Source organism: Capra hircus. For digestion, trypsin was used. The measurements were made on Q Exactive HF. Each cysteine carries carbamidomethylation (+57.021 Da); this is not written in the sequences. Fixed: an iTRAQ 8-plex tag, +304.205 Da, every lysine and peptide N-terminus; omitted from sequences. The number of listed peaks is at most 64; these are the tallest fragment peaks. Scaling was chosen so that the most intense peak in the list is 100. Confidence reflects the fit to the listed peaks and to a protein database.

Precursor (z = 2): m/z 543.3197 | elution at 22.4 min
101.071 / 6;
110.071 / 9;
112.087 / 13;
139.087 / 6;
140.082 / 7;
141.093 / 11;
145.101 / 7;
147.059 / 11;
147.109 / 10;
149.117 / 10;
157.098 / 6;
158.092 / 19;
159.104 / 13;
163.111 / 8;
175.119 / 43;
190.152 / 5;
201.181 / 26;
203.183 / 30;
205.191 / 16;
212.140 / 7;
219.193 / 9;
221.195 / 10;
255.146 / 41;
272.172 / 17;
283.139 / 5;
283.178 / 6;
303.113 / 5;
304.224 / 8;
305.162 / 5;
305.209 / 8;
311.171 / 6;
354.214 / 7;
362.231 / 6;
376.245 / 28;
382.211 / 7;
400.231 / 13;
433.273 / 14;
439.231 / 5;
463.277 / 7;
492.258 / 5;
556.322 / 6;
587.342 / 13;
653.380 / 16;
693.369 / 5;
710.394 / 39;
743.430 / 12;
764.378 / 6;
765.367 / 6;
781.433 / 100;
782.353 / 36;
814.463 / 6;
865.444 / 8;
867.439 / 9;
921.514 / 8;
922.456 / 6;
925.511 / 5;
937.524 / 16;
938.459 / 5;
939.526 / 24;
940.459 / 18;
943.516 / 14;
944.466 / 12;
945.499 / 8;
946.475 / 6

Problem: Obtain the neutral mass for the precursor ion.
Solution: Multiplying (m/z − 1.00728) by 2 gives a neutral mass of 1084.625 Da.

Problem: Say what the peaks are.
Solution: y1 at 175.119; y2 at 272.172; y4 at 400.231; y6 at 556.322; y7 at 653.380; y8 at 710.394; b1 at 376.245; b2 at 433.273; b4 at 587.342; b6 at 743.430; b7 at 814.463; y1-NH3 at 158.092; y2-NH3 at 255.146; y8-NH3 at 693.369; int(GPGV) at 311.171; int(PGVGA) at 382.211; imm R-NH3 at 112.087

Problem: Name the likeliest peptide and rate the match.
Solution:
* AGPGVGAPR (near certain)